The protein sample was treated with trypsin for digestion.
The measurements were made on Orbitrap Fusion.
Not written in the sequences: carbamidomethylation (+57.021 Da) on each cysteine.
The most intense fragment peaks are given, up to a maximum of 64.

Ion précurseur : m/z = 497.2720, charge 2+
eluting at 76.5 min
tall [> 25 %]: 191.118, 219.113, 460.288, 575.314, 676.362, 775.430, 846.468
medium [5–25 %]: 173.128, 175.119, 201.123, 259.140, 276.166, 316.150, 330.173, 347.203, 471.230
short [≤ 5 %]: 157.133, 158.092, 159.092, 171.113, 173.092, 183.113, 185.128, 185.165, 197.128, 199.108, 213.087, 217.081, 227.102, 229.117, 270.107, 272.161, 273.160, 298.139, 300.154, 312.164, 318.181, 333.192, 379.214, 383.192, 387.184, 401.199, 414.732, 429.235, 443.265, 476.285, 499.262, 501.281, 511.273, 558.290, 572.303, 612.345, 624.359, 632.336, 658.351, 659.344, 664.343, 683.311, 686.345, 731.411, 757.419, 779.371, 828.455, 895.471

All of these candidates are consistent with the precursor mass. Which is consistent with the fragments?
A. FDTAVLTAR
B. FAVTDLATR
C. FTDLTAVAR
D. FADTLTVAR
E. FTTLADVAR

B, FAVTDLATR.

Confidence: very strong
Peak labels:
676.362  y6
219.113  b2
191.118  a2
775.430  y7
460.288  y4
575.314  y5
846.468  y8
175.119  y1
347.203  y3
201.123  int VT
330.173  y3-NH3
259.140  y2-NH3
173.128  int VT-CO
276.166  y2
316.150  int VTD
158.092  y1-NH3
318.181  b3
171.113  int AV
757.419  y7-H2O
217.081  int TD
298.139  int VTD-H2O
658.351  y6-H2O
229.117  int DL
173.092  int AT
828.455  y8-H2O
443.265  y4-NH3
183.113  int VT-H2O
558.290  y5-NH3
379.214  y7-H2O++
300.154  int DLA
272.161  int AVT
387.184  int AVTD
157.133  int LA-CO
185.128  int LA
414.732  y8-H2O++
429.235  int VTDL
Apparently also in the isolation window: VIDYPAWK, charge 2, m/z 496.27; its peaks: y2 333.192, y4 501.281, b6 659.344, y5 664.343, y6 779.371